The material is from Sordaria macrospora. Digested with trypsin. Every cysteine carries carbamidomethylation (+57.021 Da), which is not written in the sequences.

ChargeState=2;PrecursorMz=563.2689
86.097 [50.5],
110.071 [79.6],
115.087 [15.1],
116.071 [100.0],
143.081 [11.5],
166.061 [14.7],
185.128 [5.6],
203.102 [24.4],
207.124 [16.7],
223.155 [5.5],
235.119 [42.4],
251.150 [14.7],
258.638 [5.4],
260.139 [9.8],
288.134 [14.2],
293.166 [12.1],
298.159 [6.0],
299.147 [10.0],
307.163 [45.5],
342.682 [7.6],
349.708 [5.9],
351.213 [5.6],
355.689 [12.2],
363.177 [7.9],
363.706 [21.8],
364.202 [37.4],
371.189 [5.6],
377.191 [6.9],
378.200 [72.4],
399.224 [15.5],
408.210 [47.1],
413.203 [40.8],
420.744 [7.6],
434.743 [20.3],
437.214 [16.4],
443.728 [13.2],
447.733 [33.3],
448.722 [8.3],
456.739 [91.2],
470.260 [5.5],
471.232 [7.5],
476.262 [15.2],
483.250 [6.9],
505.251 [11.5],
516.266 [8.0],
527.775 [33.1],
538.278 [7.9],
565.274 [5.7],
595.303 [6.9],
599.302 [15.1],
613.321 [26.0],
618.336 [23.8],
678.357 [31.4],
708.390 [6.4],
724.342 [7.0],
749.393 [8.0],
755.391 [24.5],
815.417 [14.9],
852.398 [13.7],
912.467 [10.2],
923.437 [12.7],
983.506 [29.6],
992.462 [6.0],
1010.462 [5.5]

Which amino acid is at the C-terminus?
That is proline (P).

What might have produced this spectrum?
{"TWIHGEQASP": "99%"}

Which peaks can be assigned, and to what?
Imm-L/I	86.10
Imm-H	110.07
y1	116.07
y2	203.10
a2	260.14
b2	288.13
IHGE internal	437.21
b4	538.28
b5	595.30
b6	724.34
b7	852.40
b8	923.44
b9-H2O	992.46
b9	1010.46

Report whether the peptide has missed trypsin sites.
No missed cleavages.

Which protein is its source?
Uncharacterized protein (SMACR_03292, A0A8S8ZXW7), residues 706 to 715.

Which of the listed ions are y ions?
y1 and y2.

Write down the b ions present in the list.
b2, b4, b5, b6, b7, b8 and b9.